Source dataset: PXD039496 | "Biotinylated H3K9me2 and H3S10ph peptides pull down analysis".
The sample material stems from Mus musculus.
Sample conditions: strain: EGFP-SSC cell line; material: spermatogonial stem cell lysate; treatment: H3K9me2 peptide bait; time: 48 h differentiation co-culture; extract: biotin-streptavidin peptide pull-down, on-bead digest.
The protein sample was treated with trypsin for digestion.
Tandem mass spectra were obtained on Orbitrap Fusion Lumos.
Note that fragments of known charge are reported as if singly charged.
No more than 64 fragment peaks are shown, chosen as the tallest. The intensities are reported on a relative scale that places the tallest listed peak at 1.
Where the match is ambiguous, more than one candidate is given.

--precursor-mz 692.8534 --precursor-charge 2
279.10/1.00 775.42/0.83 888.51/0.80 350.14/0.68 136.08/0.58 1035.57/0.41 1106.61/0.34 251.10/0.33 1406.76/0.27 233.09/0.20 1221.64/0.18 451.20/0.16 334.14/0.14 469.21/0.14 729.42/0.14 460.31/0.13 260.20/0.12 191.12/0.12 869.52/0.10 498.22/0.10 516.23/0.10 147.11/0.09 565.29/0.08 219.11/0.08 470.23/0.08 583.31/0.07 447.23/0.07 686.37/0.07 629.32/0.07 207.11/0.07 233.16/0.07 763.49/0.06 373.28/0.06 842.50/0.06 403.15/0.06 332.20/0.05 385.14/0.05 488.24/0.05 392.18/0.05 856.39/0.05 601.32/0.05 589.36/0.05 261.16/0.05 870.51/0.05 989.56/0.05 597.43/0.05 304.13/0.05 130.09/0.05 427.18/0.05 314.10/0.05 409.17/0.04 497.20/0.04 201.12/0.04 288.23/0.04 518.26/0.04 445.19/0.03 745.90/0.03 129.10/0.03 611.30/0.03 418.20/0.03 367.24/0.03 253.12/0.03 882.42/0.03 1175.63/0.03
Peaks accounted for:
ion	m/z
y1 +K	147.11
y2 +I	260.20
y3 +L	373.28
y4 +S	460.31
y5 +E	589.36
y7 +AS[+27.9949]	775.42
y8 +L	888.51
y9 +F	1035.57
y10 +A	1106.61
y11 +D	1221.64
b2 +YD	279.10
b3 +A	350.14
b4 +F	497.20
y1-H2O	129.10
y1-NH3	130.09
y6-H2O	686.37
a2	251.10
a4	469.21
internal-AF-CO	191.12
internal-SL	201.12
internal-AF	219.11
internal-FL-CO	233.16
internal-FL	261.16
internal-AFL	332.20
internal-DAF	334.14
internal-AS[+27.9949]ES	403.15
internal-S[+27.9949]ESL	445.19
internal-DAFL	447.23
Y immonium	136.08
Top hit: YDAFLAS[+27.9949]ESLIK
ID confidence: 90%
Modifications: formylation on S7 | Matched intensity: 73% | Backbone bonds with an ion: 10 of 11 | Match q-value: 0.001 | From protein: Large ribosomal subunit protein uL1 (Rpl10a, P53026) | Protein's organism: Mus musculus | Neutral mass: 1383.692 Da